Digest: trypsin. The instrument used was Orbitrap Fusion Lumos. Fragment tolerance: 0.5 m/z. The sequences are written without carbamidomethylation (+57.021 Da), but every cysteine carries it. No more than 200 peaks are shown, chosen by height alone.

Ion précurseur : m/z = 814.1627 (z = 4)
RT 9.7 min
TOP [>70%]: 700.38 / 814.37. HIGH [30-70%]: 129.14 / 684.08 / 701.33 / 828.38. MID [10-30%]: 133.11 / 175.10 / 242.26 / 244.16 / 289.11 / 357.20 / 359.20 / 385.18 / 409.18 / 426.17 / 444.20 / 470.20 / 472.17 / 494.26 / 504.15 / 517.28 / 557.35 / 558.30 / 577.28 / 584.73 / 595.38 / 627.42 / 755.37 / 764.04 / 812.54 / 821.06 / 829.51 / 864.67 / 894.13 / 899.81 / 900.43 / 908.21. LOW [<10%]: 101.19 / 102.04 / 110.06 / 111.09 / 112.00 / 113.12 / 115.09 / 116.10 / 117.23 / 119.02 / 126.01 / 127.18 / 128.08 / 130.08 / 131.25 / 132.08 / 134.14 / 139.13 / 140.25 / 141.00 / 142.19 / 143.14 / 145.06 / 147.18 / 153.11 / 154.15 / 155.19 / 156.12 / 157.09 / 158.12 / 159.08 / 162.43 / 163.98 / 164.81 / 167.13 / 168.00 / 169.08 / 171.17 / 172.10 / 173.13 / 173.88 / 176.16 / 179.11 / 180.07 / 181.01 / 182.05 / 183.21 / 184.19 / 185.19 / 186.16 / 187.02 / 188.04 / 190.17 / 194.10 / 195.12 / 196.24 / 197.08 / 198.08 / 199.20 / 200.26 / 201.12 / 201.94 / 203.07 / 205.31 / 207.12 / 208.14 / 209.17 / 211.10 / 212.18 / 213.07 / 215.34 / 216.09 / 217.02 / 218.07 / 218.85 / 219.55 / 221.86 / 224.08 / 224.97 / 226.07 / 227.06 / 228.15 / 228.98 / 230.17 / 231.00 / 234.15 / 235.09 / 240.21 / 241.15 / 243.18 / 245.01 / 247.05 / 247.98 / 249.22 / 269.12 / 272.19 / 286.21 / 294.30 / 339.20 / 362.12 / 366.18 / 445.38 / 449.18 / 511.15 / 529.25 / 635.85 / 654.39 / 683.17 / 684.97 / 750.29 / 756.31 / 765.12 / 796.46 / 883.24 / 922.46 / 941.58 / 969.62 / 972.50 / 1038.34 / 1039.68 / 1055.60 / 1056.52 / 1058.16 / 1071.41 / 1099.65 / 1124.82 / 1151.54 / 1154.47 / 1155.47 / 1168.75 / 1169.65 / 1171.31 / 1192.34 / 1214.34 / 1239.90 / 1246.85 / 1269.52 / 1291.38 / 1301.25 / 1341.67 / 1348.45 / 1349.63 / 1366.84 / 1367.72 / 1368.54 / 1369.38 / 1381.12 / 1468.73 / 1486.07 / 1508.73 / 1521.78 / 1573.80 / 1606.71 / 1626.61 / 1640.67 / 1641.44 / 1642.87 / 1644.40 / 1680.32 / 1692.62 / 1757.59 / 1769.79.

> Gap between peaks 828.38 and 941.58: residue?
Observed 113.20, residue mass 113.08, matched to leucine or isoleucine (L/I).

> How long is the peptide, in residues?
Residues: 30.

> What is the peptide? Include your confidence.
1. IKDISPPGNQTCGASSNCPTLNIKPVSLER | 0.99

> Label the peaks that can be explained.
  157.09 y1-H2O
  175.10 y1
  242.26 b2
  286.21 y2-H2O
  339.20 b3-H2O
  357.20 b3
  470.20 b4
  504.15 y4
  529.25 a5
  557.35 b5
  654.39 b6
  684.08 y12++
  700.38 y6
  701.33 y6 isotope
  764.04 b15++ or y13++
  821.06 y14++
  828.38 y7
  829.51 y7 isotope
  864.67 y15++ or b17++
  899.81 y25+++ or y16-NH3++
  908.21 y16++
  922.46 b9
  941.58 y8

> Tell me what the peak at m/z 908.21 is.
The peak at m/z 908.21 comes from y16++, that is, the last 16 residues (SSNCPTLNIKPVSLER), charge 2+.

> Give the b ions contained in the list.
b2, b3, b4, b5, b6 and b9.

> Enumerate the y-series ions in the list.
y1, y4, y6, y7, y8, y12, y14 and y16.